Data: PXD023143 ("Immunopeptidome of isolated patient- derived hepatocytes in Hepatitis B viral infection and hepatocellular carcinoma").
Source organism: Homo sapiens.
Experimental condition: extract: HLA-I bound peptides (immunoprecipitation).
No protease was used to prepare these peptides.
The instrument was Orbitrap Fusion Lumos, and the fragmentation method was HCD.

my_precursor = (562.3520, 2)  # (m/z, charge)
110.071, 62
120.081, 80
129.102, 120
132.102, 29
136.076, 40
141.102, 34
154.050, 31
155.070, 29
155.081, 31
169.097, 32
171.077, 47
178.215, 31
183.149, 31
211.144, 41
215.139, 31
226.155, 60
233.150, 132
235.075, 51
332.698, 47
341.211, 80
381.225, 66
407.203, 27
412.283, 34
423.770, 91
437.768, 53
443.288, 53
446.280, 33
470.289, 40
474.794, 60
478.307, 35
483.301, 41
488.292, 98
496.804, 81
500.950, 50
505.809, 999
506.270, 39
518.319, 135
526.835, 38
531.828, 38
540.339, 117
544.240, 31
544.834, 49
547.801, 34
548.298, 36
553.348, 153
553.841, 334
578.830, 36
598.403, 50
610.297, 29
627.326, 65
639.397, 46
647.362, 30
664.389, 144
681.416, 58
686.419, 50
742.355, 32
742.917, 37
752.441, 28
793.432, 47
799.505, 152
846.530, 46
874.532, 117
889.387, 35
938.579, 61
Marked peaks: y1 (132.102), y2 (233.150), y4 (443.288), y6 (686.419), y7 (799.505), y8^2 (478.307), y9^2 (526.835), b2 (169.097), b6 (681.416), b6^2 (341.211), b8^2 (446.280), b9^2 (496.804), y2-18 (215.139), y8-17 (938.579), y9-17^2 (518.319), b6-17 (664.389), b6-17^2 (332.698), b7-17^2 (381.225), b8-17 (874.532), b8-17^2 (437.768), b9-17^2 (488.292), a2 (141.102), precursor-18^2 (553.348), precursor-17^2 (553.841), internal-PI-28 (183.149), internal-PI (211.144)
Potential peptides:
- APRLSRPITL (confidence 0.99)
Backbone bonds with an ion: 7 of 9 | Species: Homo sapiens | Precursor neutral mass: 1122.689 Da | Order not shown by the fragments: S5-R6, P7-I8